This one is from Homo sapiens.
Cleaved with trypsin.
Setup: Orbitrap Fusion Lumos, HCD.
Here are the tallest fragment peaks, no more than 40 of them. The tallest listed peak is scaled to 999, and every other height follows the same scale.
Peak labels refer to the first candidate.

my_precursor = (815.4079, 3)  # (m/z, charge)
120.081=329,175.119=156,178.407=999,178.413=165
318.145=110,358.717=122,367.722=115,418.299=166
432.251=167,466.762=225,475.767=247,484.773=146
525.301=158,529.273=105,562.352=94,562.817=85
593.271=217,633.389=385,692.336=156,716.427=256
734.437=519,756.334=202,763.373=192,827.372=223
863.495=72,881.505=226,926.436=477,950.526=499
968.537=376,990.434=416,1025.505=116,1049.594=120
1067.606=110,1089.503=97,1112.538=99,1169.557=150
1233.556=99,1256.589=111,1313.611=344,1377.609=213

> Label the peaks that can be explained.
175.119 → y1+ +R
593.271 → y5+
756.334 → y6+ +Y
827.372 → y7+ +A
990.434 → y8+ +Y
1089.503 → y9+ +V
1233.556 → y11+ +GS
1377.609 → y13+ +GS
418.299 → b1+ +(tmtpro)-I
562.352 → b3+ +SG
633.389 → b4+ +A
734.437 → b5+ +T
881.505 → b6+ +F
968.537 → b7+ +S
1067.606 → b8+ +V
529.273 → y5-CH4SO+
692.336 → y6-CH4SO+
763.373 → y7-CH4SO+
926.436 → y8-CH4SO+
1025.505 → y9-CH4SO+
1112.538 → y10-CH4SO+
1169.557 → y11-CH4SO+
1256.589 → y12-CH4SO+
1313.611 → y13-CH4SO+
716.427 → b5-H2O+
863.495 → b6-H2O+
950.526 → b7-H2O+
1049.594 → b8-H2O+
120.081 → imm. F

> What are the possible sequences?
(tmtpro)-ISGATFSVGSGSVYAYGVM(ox)DR
Estimated probability: 0.99

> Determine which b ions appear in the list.
b1, b3, b4, b5, b6, b7 and b8.